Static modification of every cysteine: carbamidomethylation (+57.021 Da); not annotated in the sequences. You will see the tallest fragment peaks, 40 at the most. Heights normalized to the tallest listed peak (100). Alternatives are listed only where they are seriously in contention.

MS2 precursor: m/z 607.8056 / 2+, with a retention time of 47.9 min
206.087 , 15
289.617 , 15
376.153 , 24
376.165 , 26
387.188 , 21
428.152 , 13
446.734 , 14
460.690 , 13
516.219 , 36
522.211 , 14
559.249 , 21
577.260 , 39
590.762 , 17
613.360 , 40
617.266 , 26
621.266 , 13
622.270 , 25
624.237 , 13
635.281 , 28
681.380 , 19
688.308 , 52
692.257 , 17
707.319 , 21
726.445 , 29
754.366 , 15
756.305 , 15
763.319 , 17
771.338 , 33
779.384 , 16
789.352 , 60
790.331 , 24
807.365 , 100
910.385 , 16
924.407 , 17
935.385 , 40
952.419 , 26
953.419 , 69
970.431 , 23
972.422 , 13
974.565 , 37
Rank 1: NNFSATATYLL
Conf.: very strong, 99%
Molecular formula: C55H83N13O18 | Calculated monoisotopic mass: 1213.5979 Da | Intensity explained: 39% | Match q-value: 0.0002 | Source protein: Beta-barrel porin type 2 (CCNA_00162, A0A0H3C3X1) | Taxon: Caulobacter vibrioides | Termini: one end was not made by the enzyme | Stretches of unproven order: N1-F3, S4-A5, A7-T8
Fragment assignments:
206.087 , 15 "none"
289.617 , 15 "none"
376.153 , 24 "none"
376.165 , 26 "b3"
387.188 , 21 "none"
428.152 , 13 "none"
446.734 , 14 "none"
460.690 , 13 "none"
516.219 , 36 "b5-H2O"
522.211 , 14 "none"
559.249 , 21 "none"
577.260 , 39 "none"
590.762 , 17 "none"
613.360 , 40 "none"
617.266 , 26 "b6-H2O"
621.266 , 13 "none"
622.270 , 25 "none"
624.237 , 13 "none"
635.281 , 28 "b6"
681.380 , 19 "y6"
688.308 , 52 "b7-H2O"
692.257 , 17 "none"
707.319 , 21 "none"
726.445 , 29 "none"
754.366 , 15 "none"
756.305 , 15 "none"
763.319 , 17 "none"
771.338 , 33 "none"
779.384 , 16 "none"
789.352 , 60 "b8-H2O"
790.331 , 24 "b8-NH3"
807.365 , 100 "b8"
910.385 , 16 "none"
924.407 , 17 "none"
935.385 , 40 "none"
952.419 , 26 "b9-H2O"
953.419 , 69 "none"
970.431 , 23 "b9"
972.422 , 13 "none"
974.565 , 37 "none"

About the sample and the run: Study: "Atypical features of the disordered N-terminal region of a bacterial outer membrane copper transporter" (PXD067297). The sample comes from Caulobacter vibrioides NA1000. Sample conditions: strain: NA1000; medium: PYE. Enzyme used for proteolysis: trypsin. Data were collected on timsTOF Pro.